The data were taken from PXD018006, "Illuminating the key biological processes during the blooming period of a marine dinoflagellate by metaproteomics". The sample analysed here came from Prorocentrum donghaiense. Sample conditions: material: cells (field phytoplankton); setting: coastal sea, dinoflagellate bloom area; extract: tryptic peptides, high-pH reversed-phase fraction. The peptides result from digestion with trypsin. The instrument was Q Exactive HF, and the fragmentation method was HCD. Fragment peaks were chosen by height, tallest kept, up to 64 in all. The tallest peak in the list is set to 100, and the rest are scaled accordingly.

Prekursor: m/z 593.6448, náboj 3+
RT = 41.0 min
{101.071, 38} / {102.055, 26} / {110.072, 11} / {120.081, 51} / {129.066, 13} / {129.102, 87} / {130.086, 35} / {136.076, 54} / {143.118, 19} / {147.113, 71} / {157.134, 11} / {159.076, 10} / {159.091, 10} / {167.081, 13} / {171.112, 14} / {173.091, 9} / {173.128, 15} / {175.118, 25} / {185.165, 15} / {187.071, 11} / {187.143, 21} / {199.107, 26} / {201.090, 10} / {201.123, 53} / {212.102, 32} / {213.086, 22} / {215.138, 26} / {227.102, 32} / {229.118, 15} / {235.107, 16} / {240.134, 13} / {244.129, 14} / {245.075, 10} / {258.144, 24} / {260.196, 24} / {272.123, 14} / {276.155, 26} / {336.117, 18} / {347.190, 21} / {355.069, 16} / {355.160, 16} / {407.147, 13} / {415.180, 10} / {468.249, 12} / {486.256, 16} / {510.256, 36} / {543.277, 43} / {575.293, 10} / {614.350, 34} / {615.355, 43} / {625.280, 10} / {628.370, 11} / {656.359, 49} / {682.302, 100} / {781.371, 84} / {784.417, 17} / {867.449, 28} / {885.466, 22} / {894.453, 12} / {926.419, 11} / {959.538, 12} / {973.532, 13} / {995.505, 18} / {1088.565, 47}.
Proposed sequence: KDEIGIQTLVGDYAEK (very high)
PTMs: none
Formula: C78H127N19O28
Calculated monoisotopic mass: 1777.9098 Da
Precursor mass error: +1.6 ppm
Explained intensity: 64%
Protein match: Uncharacterized protein (PCOR1329_LOCUS6614, A0ABN9Q366)
Measured neutral mass: 1777.913 Da
Annotated peaks:
{101.071, 38} (Q immonium) / {102.055, 26} (E immonium) / {110.072, 11} (unassigned) / {120.081, 51} (unassigned) / {129.066, 13} (unassigned) / {129.102, 87} (y1-H2O) / {130.086, 35} (y1-NH3) / {136.076, 54} (Y immonium) / {143.118, 19} (int IG-CO) / {147.113, 71} (y1) / {157.134, 11} (unassigned) / {159.076, 10} (unassigned) / {159.091, 10} (unassigned) / {167.081, 13} (unassigned) / {171.112, 14} (int IG) / {173.091, 9} (unassigned) / {173.128, 15} (unassigned) / {175.118, 25} (unassigned) / {185.165, 15} (unassigned) / {187.071, 11} (unassigned) / {187.143, 21} (int TL-CO) / {199.107, 26} (unassigned) / {201.090, 10} (unassigned) / {201.123, 53} (unassigned) / {212.102, 32} (unassigned) / {213.086, 22} (unassigned) / {215.138, 26} (int TL) / {227.102, 32} (b2-NH3) / {229.118, 15} (unassigned) / {235.107, 16} (int YA) / {240.134, 13} (unassigned) / {244.129, 14} (b2) / {245.075, 10} (int DE) / {258.144, 24} (y2-H2O) / {260.196, 24} (unassigned) / {272.123, 14} (int VGD) / {276.155, 26} (y2) / {336.117, 18} (int GDY) / {347.190, 21} (y3) / {355.069, 16} (unassigned) / {355.160, 16} (b3-H2O) / {407.147, 13} (unassigned) / {415.180, 10} (int DEIG) / {468.249, 12} (b4-H2O) / {486.256, 16} (b4) / {510.256, 36} (y4) / {543.277, 43} (b5) / {575.293, 10} (unassigned) / {614.350, 34} (unassigned) / {615.355, 43} (unassigned) / {625.280, 10} (y5) / {628.370, 11} (a6) / {656.359, 49} (b6) / {682.302, 100} (y6) / {781.371, 84} (y7) / {784.417, 17} (b7) / {867.449, 28} (b8-H2O) / {885.466, 22} (b8) / {894.453, 12} (y8) / {926.419, 11} (unassigned) / {959.538, 12} (unassigned) / {973.532, 13} (unassigned) / {995.505, 18} (y9) / {1088.565, 47} (unassigned).